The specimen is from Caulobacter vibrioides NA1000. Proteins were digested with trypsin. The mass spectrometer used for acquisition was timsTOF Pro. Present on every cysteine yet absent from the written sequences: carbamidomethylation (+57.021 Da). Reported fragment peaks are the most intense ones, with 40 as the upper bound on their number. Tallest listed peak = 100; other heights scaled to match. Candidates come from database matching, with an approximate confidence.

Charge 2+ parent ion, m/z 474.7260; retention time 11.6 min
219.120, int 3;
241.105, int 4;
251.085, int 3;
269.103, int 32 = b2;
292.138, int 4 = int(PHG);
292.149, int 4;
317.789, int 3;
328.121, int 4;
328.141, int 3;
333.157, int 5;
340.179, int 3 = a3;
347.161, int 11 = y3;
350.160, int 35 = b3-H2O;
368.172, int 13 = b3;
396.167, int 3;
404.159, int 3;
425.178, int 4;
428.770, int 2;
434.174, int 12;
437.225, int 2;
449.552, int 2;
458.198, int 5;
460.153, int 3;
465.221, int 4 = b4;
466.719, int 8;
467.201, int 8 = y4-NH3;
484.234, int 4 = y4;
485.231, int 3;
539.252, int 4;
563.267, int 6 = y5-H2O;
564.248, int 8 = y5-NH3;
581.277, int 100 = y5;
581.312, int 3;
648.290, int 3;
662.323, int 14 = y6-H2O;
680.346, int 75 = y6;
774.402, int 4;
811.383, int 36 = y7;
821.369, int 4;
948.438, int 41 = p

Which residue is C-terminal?
It is arginine (R).

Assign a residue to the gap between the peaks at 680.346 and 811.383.
The gap amounts to 131.037; the matching residue is methionine (M) at residue mass 131.040.

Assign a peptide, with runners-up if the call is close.
HMVPHGDR (0.99)

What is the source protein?
Valine--tRNA ligase (valS, Q9A8N3), residues 360 to 367.

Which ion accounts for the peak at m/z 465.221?
For m/z 465.221, the assignment is b4: the first 4 residues (HMVP), charge 1+.